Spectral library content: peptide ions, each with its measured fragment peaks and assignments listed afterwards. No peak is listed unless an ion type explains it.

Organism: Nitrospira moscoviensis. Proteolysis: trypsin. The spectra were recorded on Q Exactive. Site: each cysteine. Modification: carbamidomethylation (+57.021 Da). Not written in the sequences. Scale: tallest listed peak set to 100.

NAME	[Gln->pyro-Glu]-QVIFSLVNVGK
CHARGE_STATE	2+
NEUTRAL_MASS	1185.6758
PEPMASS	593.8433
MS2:
(84.04 : 2.9) a1
(84.08 : 3.5) imm K-NH3
(86.10 : 100.0) imm L/I
(120.08 : 67.9) imm F
(129.10 : 7.4) y1-H2O
(130.09 : 2.3) y1-NH3
(147.11 : 3.4) y1
(183.11 : 5.3) a2
(186.12 : 6.8) y2-H2O
(201.12 : 5.3) int. SL
(204.13 : 20.1) y2
(207.11 : 4.9) int. FS-CO
(214.12 : 8.2) int. VN
(217.10 : 2.7) int. FS-H2O
(233.16 : 8.1) int. IF-CO
(235.11 : 4.6) int. FS
(261.16 : 3.0) int. IF
(296.19 : 9.8) a3
(300.19 : 1.9) int. SLV
(303.20 : 7.2) y3
(313.18 : 2.2) int. VNV
(324.19 : 15.0) b3
(327.20 : 5.4) int. LVN
(330.18 : 6.4) int. IFS-H2O
(348.19 : 2.8) int. IFS
(400.22 : 4.0) y4-NH3
(414.23 : 4.4) int. SLVN
(417.24 : 15.6) y4
(471.26 : 3.7) b4
(516.31 : 11.2) y5
(540.28 : 2.0) b5-H2O
(629.39 : 10.2) y6
(716.43 : 26.5) y7
(863.49 : 8.8) y8
//
Match probability: 0.99

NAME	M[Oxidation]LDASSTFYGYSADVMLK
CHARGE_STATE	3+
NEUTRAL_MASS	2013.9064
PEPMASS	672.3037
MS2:
(147.11 : 59.2) y1
(233.13 : 59.3) a2
(260.20 : 54.8) y2
(261.13 : 51.9) b2
(376.15 : 49.2) b3
(383.19 : 27.9) b4-CH4SO
(391.23 : 70.3) y3
(447.19 : 41.0) b4
(490.30 : 53.5) y4
(516.21 : 33.1) b5-H2O
(534.22 : 53.7) b5
(605.33 : 45.0) y5
(676.36 : 44.0) y6
(704.29 : 33.0) b7-H2O
(763.40 : 100.0) y7
(926.46 : 32.5) y8
(983.48 : 87.3) y9
(1146.55 : 29.5) y10
//
Match probability: 0.99

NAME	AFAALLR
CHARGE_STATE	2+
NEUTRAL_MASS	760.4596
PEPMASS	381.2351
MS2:
(86.10 : 32.7) imm L/I
(120.08 : 100.0) imm F
(175.12 : 23.0) y1
(191.12 : 63.9) a2
(219.11 : 25.2) b2
(256.16 : 8.0) int. AAL
(271.17 : 6.2) y2-NH3
(401.29 : 5.8) y3
(472.32 : 15.2) y4
(543.36 : 46.6) y5
//
Match probability: 0.99

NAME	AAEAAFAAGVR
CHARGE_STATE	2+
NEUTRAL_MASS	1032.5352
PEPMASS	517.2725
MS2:
(72.08 : 9.1) imm V
(84.04 : 5.9) imm E-H2O
(102.06 : 33.7) imm E
(115.09 : 70.2) a2
(120.08 : 26.7) imm F
(143.08 : 100.0) b2
(158.09 : 9.3) y1-NH3
(173.09 : 13.9) int. AE-CO
(175.12 : 34.9) y1
(183.08 : 3.3) int. AE-H2O
(191.12 : 6.2) int. AF-CO
(201.09 : 34.3) int. AE
(219.11 : 16.5) int. AF
(244.13 : 4.7) a3
(254.11 : 6.8) b3-H2O
(257.16 : 6.9) y2-NH3
(272.12 : 55.5) b3
(290.15 : 12.5) int. AAF
(310.68 : 3.5) y6^2+
(314.18 : 5.6) y3-NH3
(325.15 : 4.4) b4-H2O
(331.21 : 14.7) y3
(343.16 : 14.3) b4
(385.21 : 6.9) y4-NH3
(402.24 : 28.5) y4
(414.20 : 5.1) b5
(456.25 : 3.9) y5-NH3
(473.28 : 52.3) y5
(620.35 : 67.6) y6
(691.39 : 61.3) y7
(762.42 : 46.6) y8
(873.45 : 4.5) y9-H2O
(891.47 : 17.4) y9
//
Match probability: 0.99